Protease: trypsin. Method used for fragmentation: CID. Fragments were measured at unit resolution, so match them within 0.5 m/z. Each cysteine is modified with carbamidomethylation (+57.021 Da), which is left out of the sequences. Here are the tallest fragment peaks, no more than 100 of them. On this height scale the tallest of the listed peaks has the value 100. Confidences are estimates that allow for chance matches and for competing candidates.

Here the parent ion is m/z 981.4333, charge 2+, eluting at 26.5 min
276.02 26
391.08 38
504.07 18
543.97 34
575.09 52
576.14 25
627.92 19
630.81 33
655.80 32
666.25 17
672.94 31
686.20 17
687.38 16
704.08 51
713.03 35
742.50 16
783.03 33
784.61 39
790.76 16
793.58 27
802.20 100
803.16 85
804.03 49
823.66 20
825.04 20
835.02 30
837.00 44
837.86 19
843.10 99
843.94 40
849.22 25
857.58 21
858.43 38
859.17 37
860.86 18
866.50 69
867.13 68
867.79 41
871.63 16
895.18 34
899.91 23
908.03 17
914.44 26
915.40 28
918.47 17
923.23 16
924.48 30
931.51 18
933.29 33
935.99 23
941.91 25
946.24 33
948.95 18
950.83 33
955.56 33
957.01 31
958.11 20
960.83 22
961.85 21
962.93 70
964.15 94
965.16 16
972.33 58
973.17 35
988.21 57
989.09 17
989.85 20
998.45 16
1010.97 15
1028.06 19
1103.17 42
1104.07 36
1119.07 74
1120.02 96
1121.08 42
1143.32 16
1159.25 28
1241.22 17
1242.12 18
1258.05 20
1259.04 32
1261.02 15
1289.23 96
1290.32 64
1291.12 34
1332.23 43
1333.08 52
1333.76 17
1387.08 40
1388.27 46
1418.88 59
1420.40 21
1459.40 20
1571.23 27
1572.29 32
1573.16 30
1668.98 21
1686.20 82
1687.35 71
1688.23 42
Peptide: NDENAEGEDGKVEAIDEK (prob. 0.99)
Formula: C78H124N22O37; Calculated monoisotopic mass: 1960.8498 Da; Mass error: +1.2 ppm; Share of listed intensity explained: 26%; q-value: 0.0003
Annotated peaks:
ion	m/z
y2	276.02
y3	391.08
y4	504.07
b5	543.97
y5	575.09
y5 isotope	576.14
b6	672.94
y6-H2O	686.20
y6	704.08
b7-NH3	713.03
y15++	802.20
b8	859.17
y17++	924.48
y8	931.51
parent-H2O++	972.33
y9	988.21
y9 isotope	989.09
y10	1103.17
y10 isotope	1104.07
b11	1159.25
b12-NH3	1241.22
y12	1289.23
y12 isotope	1290.32